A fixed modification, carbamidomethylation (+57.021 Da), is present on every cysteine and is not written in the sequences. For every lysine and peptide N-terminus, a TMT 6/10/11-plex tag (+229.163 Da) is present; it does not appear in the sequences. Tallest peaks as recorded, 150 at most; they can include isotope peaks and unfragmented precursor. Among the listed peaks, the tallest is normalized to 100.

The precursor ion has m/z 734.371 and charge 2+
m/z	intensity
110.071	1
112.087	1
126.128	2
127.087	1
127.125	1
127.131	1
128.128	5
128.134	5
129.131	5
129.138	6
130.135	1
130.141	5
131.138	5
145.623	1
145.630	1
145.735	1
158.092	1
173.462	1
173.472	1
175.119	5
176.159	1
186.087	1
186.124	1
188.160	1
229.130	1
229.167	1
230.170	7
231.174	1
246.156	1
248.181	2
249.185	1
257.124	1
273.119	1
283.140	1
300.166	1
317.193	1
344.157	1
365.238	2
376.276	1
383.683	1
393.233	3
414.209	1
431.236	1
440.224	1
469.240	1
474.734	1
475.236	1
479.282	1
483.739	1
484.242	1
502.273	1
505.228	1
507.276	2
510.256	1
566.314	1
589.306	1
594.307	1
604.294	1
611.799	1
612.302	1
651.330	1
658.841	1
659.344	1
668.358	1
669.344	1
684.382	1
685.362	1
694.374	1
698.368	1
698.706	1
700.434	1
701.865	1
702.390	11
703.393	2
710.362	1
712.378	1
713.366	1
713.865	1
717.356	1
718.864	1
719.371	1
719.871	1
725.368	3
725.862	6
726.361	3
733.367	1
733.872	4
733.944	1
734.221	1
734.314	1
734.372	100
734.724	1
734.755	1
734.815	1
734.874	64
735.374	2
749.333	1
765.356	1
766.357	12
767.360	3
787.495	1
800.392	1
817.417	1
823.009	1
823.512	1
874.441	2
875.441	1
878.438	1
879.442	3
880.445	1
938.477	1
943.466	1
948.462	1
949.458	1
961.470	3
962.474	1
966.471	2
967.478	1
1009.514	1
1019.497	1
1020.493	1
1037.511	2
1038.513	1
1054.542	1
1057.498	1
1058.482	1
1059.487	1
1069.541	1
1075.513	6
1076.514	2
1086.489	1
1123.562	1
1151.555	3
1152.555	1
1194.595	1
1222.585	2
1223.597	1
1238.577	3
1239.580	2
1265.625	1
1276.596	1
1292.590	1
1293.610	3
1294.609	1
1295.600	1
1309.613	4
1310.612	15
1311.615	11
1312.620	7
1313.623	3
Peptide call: YNSGDISANAAR (99%)
Monoisotopic mass: 1466.7317 Da | Bond coverage: 11 of 11 | Organism: Chaetomium thermophilum | Measured neutral mass: 1466.727 Da | Order not shown by the fragments: none
Peaks accounted for: parent²⁺ at 734.372; b5 at 766.357; y7 at 702.390; intact tag at 230.170; parent-NH3²⁺ at 725.862; reporter ion at 129.138; y11 at 1075.513; reporter ion at 130.141; reporter ion at 128.128; reporter ion at 128.134; reporter ion at 131.138; y1 at 175.119; reporter ion at 129.131; b6 at 879.442; y10 at 961.470; parent-H2O²⁺ at 725.368; b5 13C at 767.360; b1 at 393.233; parent-NH3²⁺ 13C at 726.361; b9 at 1151.555; y11 13C at 1076.514; y7 13C at 703.393; b7 at 966.471; a1 at 365.238; b8 at 1037.511; y9 at 874.441; b2 at 507.276; reporter ion at 126.128; b10 at 1222.585; reporter ion at 127.131; y11-NH3 at 1058.482; y1-NH3 at 158.092; reporter ion at 127.125; y6 at 589.306; y4-NH3 at 414.209; b7-H2O at 948.462; y2-NH3 at 229.130; b10 13C at 1223.597; b9 13C at 1152.555; b3 at 594.307; b7 13C at 967.478; b6 13C at 880.445; y3-NH3 at 300.166; y10 13C at 962.474; y8 at 817.417; a3 at 566.314; y5 at 502.273; b8 13C at 1038.513; y11-NH3 13C at 1059.487; int. AN at 186.087; b4 at 651.330; a2 at 479.282; a8 at 1009.514; intact tag 13C at 231.174; y9 13C at 875.441; y2 at 246.156; reporter ion at 130.135; int. SAN at 273.119; y4 at 431.236; b8-H2O at 1019.497; int. ANA at 257.124; y8-NH3 at 800.392; y3 at 317.193; b11-NH3 at 1276.596; y7-H2O at 684.382; Imm-R-NH3 at 112.087; a7 at 938.477; a9 at 1123.562; y7-NH3 at 685.362; int. SANA at 344.157; b5-NH3 at 749.333; a10 at 1194.595; b7-H2O 13C at 949.458; y11-H2O at 1057.498; y10-H2O at 943.466; b8-H2O 13C at 1020.493

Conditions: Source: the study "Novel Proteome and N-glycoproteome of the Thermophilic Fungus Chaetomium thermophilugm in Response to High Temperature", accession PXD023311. Species of origin: Thermochaetoides thermophila. The digesting enzyme was trypsin. Measured on Q Exactive Plus (HCD).